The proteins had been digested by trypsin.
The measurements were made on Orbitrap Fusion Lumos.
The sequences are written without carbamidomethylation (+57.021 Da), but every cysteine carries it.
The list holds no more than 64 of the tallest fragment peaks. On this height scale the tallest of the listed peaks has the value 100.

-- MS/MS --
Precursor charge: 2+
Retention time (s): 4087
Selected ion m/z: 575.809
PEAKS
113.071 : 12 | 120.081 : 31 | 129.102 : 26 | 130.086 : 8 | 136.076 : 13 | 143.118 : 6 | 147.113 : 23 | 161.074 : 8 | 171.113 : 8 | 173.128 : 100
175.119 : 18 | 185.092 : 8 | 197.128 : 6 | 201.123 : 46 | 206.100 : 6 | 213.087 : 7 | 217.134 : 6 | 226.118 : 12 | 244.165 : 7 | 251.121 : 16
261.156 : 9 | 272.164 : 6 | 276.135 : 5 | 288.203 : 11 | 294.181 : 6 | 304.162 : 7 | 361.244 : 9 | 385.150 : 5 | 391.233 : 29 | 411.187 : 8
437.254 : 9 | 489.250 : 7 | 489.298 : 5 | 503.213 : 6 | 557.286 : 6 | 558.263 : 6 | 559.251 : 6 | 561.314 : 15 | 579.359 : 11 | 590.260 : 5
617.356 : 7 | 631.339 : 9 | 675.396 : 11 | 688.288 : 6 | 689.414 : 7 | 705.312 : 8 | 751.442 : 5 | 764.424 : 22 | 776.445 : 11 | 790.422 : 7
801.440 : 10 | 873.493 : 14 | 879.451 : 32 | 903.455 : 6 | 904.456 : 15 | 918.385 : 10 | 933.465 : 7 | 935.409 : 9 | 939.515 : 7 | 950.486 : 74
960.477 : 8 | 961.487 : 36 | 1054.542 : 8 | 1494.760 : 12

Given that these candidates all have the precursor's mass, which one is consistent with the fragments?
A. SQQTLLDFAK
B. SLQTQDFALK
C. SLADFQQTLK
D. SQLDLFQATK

It is C, SLADFQQTLK. b and y ions matched in the spectrum: 2 for A, 3 for B, 9 for C and 3 for D.

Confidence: 99%
Labelled peaks: 120.08: imm(F); 129.10: y1-H2O; 130.09: y1-NH3; 147.11: y1; 173.13: a2; 201.12: b2; 244.17: a3; 272.16: b3; 276.14: internal FQ; 361.24: y3; 489.30: y4; 617.36: y5; 764.42: y6; 879.45: y7; 933.47: y8-NH3; 950.49: y8